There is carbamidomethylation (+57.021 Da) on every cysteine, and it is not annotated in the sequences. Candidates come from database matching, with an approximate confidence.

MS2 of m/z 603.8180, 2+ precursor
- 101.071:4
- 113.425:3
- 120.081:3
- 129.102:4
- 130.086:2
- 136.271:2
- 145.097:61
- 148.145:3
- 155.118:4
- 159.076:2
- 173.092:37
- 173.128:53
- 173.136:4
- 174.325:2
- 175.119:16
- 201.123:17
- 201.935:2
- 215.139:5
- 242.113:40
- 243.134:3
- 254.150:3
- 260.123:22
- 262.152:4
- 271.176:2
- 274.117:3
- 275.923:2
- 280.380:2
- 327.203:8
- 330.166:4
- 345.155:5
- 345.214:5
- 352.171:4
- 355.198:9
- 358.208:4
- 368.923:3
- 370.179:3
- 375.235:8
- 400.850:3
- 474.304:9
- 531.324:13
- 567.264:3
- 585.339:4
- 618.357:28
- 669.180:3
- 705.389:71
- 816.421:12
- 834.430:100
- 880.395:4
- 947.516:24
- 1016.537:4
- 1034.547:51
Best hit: TASIESSGVISR, probability 99%
Elemental formula: C49H87N15O20; Intensity explained: 87%; Cleavages seen: 10 of 11; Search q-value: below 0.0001; Neutral mass: 1205.621 Da
Annotation:
| m/z | ion |
|---|---|
| 145.10 | a2 |
| 159.08 | AS internal |
| 173.09 | b2 |
| 173.13 | SI-CO internal |
| 175.12 | y1 |
| 201.12 | SI internal |
| 215.14 | IE-CO internal |
| 242.11 | b3-H2O |
| 243.13 | IE internal |
| 260.12 | b3 |
| 262.15 | y2 |
| 330.17 | SIE internal |
| 355.20 | b4-H2O |
| 358.21 | y3-NH3 |
| 375.24 | y3 |
| 474.30 | y4 |
| 531.32 | y5 |
| 618.36 | y6 |
| 705.39 | y7 |
| 816.42 | y8-H2O |
| 834.43 | y8 |
| 947.52 | y9 |
| 1016.54 | y10-H2O |
| 1034.55 | y10 |

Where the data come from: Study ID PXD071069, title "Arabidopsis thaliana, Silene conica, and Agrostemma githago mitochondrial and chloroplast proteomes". Conditions of this sample: organism: Arabidopsis thaliana; strain: Col-0; material: purified chloroplasts from rosette leaves; time: about 9 weeks after sowing; medium: potting mix, short day (10 h light); extract: PreOmics iST lysis, S-trap tryptic digest. The protein sample was treated with trypsin for digestion. The peptide ions were fragmented by HCD; the mass spectrometer was Q Exactive HF.